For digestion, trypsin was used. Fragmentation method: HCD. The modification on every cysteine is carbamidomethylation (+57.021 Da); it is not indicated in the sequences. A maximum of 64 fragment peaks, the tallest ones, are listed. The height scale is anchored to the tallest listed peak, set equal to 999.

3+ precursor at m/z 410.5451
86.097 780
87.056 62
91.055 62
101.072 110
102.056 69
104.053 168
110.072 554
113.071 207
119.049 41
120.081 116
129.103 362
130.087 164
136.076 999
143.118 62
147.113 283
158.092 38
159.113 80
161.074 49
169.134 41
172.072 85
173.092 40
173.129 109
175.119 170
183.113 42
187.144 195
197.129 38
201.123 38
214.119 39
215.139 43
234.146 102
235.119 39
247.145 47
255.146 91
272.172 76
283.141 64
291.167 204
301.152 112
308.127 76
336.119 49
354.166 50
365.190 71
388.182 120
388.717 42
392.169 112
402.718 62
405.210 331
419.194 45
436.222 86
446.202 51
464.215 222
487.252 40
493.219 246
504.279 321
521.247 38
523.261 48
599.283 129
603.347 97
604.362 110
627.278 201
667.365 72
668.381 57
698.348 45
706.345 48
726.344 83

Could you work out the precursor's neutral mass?
1228.613 Da, where the mass equals 3 times (m/z − 1.00728).

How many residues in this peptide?
A total of 11 residues.

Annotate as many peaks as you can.
87.056: imm. N, 129.103: y1-H2O, 130.087: y1-NH3, 136.076: imm. Y, 147.113: y1, 234.146: y2, 283.141: b3-H2O, 291.167: y3, 301.152: b3, 336.119: int. GDY, 388.182: y4-NH3, 405.210: y4, 436.222: a4, 446.202: b4-H2O, 464.215: b4, 487.252: y5-NH3, 504.279: y5, 599.283: a5, 603.347: y6, 627.278: b5, 698.348: a6, 726.344: b6

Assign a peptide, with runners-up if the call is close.
KGDYYVVNGSK, 99%